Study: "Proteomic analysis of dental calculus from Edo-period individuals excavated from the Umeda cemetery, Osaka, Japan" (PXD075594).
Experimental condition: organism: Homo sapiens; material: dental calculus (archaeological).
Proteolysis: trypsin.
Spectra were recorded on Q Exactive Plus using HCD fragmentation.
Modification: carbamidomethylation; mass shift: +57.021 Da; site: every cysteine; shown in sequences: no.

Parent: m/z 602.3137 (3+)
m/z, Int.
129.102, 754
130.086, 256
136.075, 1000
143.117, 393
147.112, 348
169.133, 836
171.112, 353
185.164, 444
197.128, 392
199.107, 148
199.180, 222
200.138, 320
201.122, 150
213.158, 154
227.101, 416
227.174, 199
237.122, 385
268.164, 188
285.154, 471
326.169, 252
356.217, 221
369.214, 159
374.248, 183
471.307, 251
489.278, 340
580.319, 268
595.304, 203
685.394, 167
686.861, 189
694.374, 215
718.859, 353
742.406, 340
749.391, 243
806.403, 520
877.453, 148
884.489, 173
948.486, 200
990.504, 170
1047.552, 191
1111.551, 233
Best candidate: PVATPEVYAQM(ox)IDRAK
Match probability: 65%
Alternative assignments: PVATPEVYAQM(ox)LDRAK, 35%
Leucine and isoleucine cannot be told apart here.
Ion assignments, assuming the first:
129.10	y1-H2O
130.09	y1-NH3
136.08	Y immonium
143.12	internal VA-CO
147.11	y1
169.13	a2
171.11	internal VA
197.13	b2
199.11	internal TP
200.14	y2-H2O
201.12	y2-NH3
227.10	internal PE
268.16	b3
326.17	internal PEV
369.21	b4
374.25	y3
489.28	y4
595.30	b6
685.39	y6-CH4SO
686.86	y12-CH4SO²⁺
694.37	b7
718.86	y12²⁺
749.39	y6
877.45	y7
884.49	y8-CH4SO
948.49	y8
1047.55	y9-CH4SO
1111.55	y9